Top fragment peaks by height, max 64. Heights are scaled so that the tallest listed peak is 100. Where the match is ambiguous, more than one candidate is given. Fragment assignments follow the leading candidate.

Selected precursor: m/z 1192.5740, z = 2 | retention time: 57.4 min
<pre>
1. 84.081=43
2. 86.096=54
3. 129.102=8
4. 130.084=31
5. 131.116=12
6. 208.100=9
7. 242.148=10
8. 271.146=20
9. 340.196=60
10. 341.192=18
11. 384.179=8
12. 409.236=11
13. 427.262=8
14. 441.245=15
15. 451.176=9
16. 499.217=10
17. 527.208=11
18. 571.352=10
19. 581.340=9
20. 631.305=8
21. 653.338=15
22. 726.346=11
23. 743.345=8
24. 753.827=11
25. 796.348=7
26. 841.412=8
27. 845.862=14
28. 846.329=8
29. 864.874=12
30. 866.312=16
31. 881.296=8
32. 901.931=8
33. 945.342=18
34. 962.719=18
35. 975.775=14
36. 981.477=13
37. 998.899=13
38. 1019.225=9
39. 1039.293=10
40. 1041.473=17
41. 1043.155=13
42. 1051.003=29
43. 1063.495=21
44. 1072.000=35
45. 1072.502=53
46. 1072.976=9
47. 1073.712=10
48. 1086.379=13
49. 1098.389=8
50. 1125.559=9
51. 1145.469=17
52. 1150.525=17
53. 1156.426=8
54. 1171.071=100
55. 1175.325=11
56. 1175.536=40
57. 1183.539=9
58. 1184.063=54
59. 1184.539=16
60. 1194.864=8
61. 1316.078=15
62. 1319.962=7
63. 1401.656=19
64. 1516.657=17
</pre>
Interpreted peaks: int. PAK[Carbamyl] (340.196), precursor-NH3(2+) (1184.063), immonium L/I (86.096), y18(2+)+i (1072.502), immonium K-NH3 (84.081), y18(2+) (1072.000), y1-NH3 (130.084), y18-NH3(2+) (1063.495), y12 (1401.656), y13 (1516.657), int. PAK[Carbamyl]T (441.245), y8 (981.477), y3 (409.236), b2 (242.148), precursor-H2O(2+) (1183.539), b10 (1125.559), b5 (581.340), y1-H2O (129.102)
Best match: IQPAK[Carbamyl]TWDAADYEGEKEYVK (prob. 35%)

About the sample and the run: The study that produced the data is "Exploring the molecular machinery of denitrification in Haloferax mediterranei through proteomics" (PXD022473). Sample: Haloferax mediterranei ATCC 33500. Conditions of this sample: strain: R-4 (ATCC 33500); material: membrane fraction (detergent micelles); genotype: wild type; treatment: anaerobic with 50 mM nitrate (denitrifying); time: 6 days anaerobic incubation; medium: 20% salt water with 0.5% yeast extract; extract: Triton X-100 solubilised membrane proteins; method: reversed-phase peptide LC, positive ESI QTOF, Auto MS/MS. Enzyme: trypsin. MS/MS fragmentation: CID.